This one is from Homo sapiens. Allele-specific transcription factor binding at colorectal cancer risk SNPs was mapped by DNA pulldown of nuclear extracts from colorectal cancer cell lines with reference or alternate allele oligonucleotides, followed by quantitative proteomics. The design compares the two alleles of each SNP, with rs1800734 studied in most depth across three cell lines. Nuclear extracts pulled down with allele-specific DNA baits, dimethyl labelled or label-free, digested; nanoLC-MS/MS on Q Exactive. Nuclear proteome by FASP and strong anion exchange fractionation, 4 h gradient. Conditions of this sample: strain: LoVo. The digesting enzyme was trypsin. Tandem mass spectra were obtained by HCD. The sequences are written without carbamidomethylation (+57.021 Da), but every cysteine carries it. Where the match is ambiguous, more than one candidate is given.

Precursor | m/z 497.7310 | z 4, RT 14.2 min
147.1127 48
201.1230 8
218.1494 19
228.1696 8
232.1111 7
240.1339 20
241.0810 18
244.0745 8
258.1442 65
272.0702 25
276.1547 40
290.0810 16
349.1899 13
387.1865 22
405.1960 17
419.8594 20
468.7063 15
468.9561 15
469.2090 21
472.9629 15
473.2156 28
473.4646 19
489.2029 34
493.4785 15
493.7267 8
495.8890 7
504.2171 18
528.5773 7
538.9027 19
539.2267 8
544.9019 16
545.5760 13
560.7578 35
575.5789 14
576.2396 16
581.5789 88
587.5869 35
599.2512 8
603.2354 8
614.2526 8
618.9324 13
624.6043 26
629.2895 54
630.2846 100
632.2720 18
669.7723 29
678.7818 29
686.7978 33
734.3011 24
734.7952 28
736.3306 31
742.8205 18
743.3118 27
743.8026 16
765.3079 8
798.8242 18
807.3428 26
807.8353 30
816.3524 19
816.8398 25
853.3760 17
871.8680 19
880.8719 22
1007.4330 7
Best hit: VKECVDHLSRDEDEEK
P(correct): 99%
Chemical formula: C80H130N24O33S
Share of listed intensity explained: 54%
Cleavages seen: 11 of 15
Protein match: Wings apart-like protein homolog (WAPL, Q7Z5K2)
Protein's organism: Homo sapiens
Observed mass: 1986.895 Da
Order not shown by the fragments: S9-D13
Fragment assignments:
y(1): 147.1127
internal-LS: 201.1230
b(2): 228.1696
y(2)-18: 258.1442
internal-EC-18: 272.0702
y(2): 276.1547
internal-EC: 290.0810
y(3)-18: 387.1865
y(3): 405.1960
y(10)^3: 419.8594
y(15)^4: 472.9629
y(15)^4 M+1: 473.2156
y(15)^4 M+2: 473.4646
precursor-17^4: 493.4785
precursor-17^4 M+1: 493.7267
y(8)^2: 504.2171
b(13)^3: 528.5773
y(9)^2: 560.7578
y(14)^3: 587.5869
y(10)^2: 629.2895
y(15)^3: 630.2846
y(11)^2: 686.7978
y(12)^2: 736.3306
y(13)-18^2: 807.3428
y(13)-17^2: 807.8353
y(13)^2: 816.3524
y(14)-18^2: 871.8680
y(14)^2: 880.8719
y(8): 1007.4330